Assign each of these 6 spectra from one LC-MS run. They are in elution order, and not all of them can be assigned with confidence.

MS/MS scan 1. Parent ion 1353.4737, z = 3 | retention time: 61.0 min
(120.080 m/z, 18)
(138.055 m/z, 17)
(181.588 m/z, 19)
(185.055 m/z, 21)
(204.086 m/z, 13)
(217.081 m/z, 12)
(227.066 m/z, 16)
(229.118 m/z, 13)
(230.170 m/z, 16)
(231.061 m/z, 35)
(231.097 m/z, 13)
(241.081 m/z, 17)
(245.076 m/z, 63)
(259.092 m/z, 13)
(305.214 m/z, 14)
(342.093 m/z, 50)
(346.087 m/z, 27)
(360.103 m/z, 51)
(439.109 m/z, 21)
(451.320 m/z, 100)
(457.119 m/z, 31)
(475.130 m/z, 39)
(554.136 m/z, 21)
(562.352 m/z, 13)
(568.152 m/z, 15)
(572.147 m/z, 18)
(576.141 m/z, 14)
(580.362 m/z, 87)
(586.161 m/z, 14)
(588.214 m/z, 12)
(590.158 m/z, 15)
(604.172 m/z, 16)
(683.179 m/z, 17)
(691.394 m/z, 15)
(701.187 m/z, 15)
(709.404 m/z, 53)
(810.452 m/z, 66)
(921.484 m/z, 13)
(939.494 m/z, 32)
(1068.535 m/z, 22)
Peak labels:
y1	451.320
y2	580.362
y4	810.452
DE internal	245.076
y3	709.404
DED internal	360.103
DED-H2O internal	342.093
DEDD internal	475.130
DD internal	231.061
y5	939.494
DDD internal	346.087
y6	1068.535
imm F	120.080
EE-H2O internal	241.081
DE-H2O internal	227.066
y3-H2O	691.394
whole tag	305.214
ET internal	231.097
y2-H2O	562.352
EE internal	259.092
y5-H2O	921.484
b2	229.118
b5	588.214
DE-CO internal	217.081
Putative peptide: LDEDDEDDDEDDEDDEDDDDDDFDEEETEEK(tmtpro)
Posterior probability: 90%
Other contenders: none in contention
Precursor mass error: +0.6 ppm | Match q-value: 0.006

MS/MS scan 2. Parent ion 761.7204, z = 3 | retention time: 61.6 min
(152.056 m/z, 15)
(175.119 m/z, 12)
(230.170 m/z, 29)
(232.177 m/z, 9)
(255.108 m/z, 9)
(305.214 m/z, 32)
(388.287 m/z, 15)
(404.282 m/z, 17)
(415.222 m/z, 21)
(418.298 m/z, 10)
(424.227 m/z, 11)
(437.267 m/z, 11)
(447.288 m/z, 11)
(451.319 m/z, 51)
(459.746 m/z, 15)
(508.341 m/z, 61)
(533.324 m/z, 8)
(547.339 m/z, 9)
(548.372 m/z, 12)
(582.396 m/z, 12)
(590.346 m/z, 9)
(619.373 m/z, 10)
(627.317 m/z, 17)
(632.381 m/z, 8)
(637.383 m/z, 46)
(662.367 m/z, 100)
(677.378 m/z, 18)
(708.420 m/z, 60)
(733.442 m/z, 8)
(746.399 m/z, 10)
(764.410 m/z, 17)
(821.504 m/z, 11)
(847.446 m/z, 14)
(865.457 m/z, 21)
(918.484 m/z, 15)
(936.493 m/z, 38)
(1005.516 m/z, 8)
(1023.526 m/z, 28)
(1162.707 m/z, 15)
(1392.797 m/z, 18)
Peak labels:
y2	508.341
y4	708.420
y1	451.319
y3	637.383
b7	936.493
whole tag	305.214
b8	1023.526
b6	865.457
b4	677.378
b5	764.410
b1	404.282
b7-H2O	918.484
b6-H2O	847.446
y5	821.504
b5-H2O	746.399
y3-H2O	619.373
b3	590.346
b2	533.324
b8-H2O	1005.516
Putative peptide: (tmtpro)-VEGSSTASSGS(ph)QLAEGK(tmtpro)
Posterior probability: 65%
Other contenders: (tmtpro)-VEGSSTASS(ph)GSQLAEGK(tmtpro) [35%]
Positional isomers that this scan does not fully resolve.

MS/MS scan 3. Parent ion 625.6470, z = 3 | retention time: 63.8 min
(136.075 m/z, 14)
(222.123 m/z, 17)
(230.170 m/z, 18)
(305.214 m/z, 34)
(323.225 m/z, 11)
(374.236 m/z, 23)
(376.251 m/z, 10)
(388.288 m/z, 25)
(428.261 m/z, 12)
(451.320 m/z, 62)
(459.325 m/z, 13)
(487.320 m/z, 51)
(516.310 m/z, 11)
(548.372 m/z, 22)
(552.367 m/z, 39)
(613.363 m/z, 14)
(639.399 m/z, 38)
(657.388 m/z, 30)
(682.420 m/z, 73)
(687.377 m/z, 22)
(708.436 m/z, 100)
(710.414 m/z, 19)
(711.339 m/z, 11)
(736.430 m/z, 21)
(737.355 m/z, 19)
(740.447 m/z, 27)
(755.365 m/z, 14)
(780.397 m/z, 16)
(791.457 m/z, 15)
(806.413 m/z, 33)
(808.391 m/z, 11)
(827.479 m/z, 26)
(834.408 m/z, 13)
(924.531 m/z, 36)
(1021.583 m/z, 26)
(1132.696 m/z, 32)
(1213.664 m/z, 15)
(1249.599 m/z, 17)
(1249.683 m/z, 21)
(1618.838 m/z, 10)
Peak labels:
y1	451.320
b2-H3PO4	487.320
y2	552.367
y3	639.399
y6	924.531
whole tag	305.214
y4	740.447
y7	1021.583
y5	827.479
b4-H3PO4	755.365
Putative peptide: (tmtpro)-S(ph)ITS(ph)PPSTSTK(tmtpro) isolated at M+1
Posterior probability: 85%
Other contenders: (tmtpro)-S(ph)IT(ph)SPPSTSTK(tmtpro) isolated at M+1 [10%]
Positional isomers that this scan does not fully resolve.

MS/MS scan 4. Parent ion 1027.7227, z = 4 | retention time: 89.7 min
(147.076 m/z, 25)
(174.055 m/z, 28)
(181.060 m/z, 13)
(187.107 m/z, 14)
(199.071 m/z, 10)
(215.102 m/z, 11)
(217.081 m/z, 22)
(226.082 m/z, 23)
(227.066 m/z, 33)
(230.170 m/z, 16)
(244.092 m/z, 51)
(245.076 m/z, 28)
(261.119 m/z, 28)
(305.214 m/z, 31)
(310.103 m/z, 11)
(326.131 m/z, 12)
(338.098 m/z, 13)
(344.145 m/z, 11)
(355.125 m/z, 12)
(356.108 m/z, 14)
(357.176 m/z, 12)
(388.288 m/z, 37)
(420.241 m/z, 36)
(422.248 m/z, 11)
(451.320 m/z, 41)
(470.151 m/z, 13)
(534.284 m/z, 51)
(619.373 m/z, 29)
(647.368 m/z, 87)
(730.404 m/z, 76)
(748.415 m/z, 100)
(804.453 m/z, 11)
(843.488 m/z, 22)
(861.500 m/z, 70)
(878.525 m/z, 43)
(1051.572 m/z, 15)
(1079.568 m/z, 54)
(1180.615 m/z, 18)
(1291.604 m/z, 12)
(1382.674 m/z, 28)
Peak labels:
b4	748.415
b3	647.368
b4-H2O	730.404
b5	861.500
b6	1079.568
y2-NH3	244.092
b2	534.284
b1	420.241
ED-H2O internal	227.066
whole tag	305.214
a3	619.373
y2	261.119
ED internal	245.076
b9	1382.674
y1	147.076
b5-H2O	843.488
ED-CO internal	217.081
b7	1180.615
a6	1051.572
DV-CO internal	187.107
LQD internal	357.176
DV internal	215.102
DVE internal	344.145
EQNK(tmtpro) internal	804.453
Putative peptide: (tmtpro)-DNLTLW(diox)TSDM(ox)QGDGEEQNK(tmtpro)EALQDVEDENQ
Posterior probability: 40%
Other contenders: none in contention

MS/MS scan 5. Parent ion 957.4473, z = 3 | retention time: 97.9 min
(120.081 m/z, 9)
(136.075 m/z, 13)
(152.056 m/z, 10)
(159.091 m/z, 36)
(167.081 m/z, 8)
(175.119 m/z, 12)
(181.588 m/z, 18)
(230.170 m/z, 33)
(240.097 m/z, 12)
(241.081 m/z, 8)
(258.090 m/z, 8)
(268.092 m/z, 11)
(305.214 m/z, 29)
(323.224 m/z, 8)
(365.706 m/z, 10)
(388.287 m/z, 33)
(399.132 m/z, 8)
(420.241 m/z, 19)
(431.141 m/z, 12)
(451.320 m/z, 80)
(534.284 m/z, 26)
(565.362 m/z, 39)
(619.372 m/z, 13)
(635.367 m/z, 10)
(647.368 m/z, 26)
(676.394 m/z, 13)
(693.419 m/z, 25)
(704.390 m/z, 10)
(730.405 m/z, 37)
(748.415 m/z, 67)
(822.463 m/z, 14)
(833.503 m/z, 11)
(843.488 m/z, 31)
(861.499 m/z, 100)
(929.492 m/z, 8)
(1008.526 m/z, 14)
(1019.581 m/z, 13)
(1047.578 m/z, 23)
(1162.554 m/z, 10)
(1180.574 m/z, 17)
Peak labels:
b5	861.499
y1	451.320
b4	748.415
y2	565.362
b4-H2O	730.405
imm W	159.091
b5-H2O	843.488
whole tag	305.214
b3	647.368
b2	534.284
y3	693.419
b6	1047.578
b1	420.241
y8	1180.574
y6	1008.526
y4	822.463
a6	1019.581
y3-NH3	676.394
a3	619.372
DGEE internal	431.141
a5	833.503
y8-H2O	1162.554
Putative peptide: (tmtpro)-DNLTLWTS(ph)DMQGDGEEQNK(tmtpro) isolated at M+1
Posterior probability: 60%
Other contenders: (tmtpro)-DNLTLWT(ph)SDMQGDGEEQNK(tmtpro) isolated at M+1 [40%]
Positional isomers that this scan does not fully resolve.

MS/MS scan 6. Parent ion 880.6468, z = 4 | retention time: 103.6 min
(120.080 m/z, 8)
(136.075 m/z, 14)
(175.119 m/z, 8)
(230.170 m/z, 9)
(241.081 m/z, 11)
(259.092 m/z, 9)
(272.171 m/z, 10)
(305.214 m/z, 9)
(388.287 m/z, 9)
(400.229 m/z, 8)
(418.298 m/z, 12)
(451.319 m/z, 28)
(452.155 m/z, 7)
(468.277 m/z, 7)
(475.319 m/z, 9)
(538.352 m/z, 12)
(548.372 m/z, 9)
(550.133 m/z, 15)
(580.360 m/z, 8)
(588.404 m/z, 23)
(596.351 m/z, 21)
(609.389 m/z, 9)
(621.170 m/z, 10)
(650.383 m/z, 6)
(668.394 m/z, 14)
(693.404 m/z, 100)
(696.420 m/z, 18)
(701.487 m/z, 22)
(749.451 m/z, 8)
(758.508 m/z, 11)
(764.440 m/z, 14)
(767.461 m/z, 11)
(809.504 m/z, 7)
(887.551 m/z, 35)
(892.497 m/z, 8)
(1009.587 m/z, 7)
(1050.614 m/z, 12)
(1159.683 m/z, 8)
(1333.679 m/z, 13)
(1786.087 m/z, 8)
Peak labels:
y6	693.404
b6	887.551
b3	588.404
b4	701.487
y5	596.351
imm Y	136.075
y7	764.440
b1	418.298
b7	1050.614
EE-H2O internal	241.081
b5	758.508
y2	272.171
whole tag	305.214
b2	475.319
EE internal	259.092
y8	892.497
y1	175.119
y3	400.229
Putative peptide: (tmtpro)-IGLLGEYGGDS(ph)DYEEEEEEEQAPPVQPR
Posterior probability: 70%
Other contenders: (tmtpro)-IGLLGEYGGDSDY(ph)EEEEEEEQAPPVQPR [30%]
Positional isomers that this scan does not fully resolve.

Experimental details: Sample source (organism): Mus musculus. Recorded for this sample: material: chondrocytes; extract: phosphopeptide enriched (Fe-NTA); fraction: 03. Cleavage enzyme: trypsin. The peptides were measured on Orbitrap Fusion Lumos.